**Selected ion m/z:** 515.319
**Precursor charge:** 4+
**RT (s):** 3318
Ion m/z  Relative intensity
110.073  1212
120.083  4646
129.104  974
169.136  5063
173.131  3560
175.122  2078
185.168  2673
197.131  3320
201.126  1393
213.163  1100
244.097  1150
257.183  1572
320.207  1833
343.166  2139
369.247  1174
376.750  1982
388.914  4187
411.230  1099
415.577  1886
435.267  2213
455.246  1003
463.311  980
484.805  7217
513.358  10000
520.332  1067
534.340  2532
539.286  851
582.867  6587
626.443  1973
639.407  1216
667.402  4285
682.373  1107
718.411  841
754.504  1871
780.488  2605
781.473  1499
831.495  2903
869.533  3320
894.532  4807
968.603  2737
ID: LVIHGFLNPVVDQLPIKR
Reliability: firm
Next best: none
Modifications: none
Chemical formula: C97H160N26O23
Matched intensity: 82%
Backbone bonds with an ion: 13 of 17
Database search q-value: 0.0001
Taxon: Brochothrix thermosphacta
Precursor neutral mass: 2057.247 Da
Fragment ions:
175.122: y_1
513.358: y_4
257.183: y_4^2
626.443: y_5
754.504: y_6
869.533: y_7
435.267: y_7^2
968.603: y_8
484.805: y_8^2
534.340: y_9^2
582.867: y_10^2
388.914: y_10^3
213.163: b_2
463.311: b_4
520.332: b_5
667.402: b_6
780.488: b_7
894.532: b_8
185.168: a_2
639.407: a_6
169.136: internal PV-28
197.131: internal PV
244.097: internal DQ
343.166: internal VDQ
411.230: internal PVVD
455.246: internal IHGF
539.286: internal PVVDQ
110.073: immonium H
120.083: immonium F

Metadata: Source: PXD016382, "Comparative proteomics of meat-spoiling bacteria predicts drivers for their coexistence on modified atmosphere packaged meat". Sample details: material: bacterial cells; medium: meat simulation medium; time: exponential growth phase. The protein sample was treated with trypsin for digestion. The instrument in this experiment was Q Exactive HF-X; ions were fragmented by HCD.